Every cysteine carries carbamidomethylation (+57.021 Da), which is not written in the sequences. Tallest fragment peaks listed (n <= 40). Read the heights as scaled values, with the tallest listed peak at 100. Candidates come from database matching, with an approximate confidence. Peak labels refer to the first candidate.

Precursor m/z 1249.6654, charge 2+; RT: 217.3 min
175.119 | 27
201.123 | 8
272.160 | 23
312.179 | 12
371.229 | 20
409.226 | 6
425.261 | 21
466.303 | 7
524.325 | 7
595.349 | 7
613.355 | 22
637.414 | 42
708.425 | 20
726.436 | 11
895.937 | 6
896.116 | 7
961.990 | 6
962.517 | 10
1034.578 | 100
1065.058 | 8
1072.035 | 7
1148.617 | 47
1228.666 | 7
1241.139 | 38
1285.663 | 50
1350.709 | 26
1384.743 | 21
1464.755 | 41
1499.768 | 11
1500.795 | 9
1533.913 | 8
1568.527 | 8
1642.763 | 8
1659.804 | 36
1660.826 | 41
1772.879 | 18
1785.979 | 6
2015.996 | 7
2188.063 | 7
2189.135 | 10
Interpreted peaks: y1 175.119 | b2 201.123 | b3 272.160 | y2 312.179 | b4 371.229 | y3 425.261 | b5-H2O 466.303 | y4 524.325 | b6-H2O 595.349 | b6 613.355 | y5 637.414 | b7-H2O 708.425 | b7 726.436 | y9 1034.578 | y10 1148.617 | precursor-NH3++ 1241.139 | y11 1285.663 | b12 1350.709 | y12 1384.743 | b13 1464.755 | y13 1499.768 | y14-NH3 1642.763 | y14 1659.804 | y15 1772.879
Likeliest peptide: SIAVLELICDVHNPGQDLVIHR, 0.99
Calculated mass: 2497.3111 Da | Intensity explained: 80% | Backbone bonds with an ion: 16 of 21 | Protein: General transcription factor 3C polypeptide 4 (GTF3C4, Q9UKN8) | Position in protein: 85-106 | Organism: Homo sapiens | Order not fixed by the main ion series: S1-I2, L5-E6, P14-D17

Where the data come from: The biological material was derived from Homo sapiens. Experimental condition: strain: LoVo. Protease: trypsin. The fragments were produced by HCD.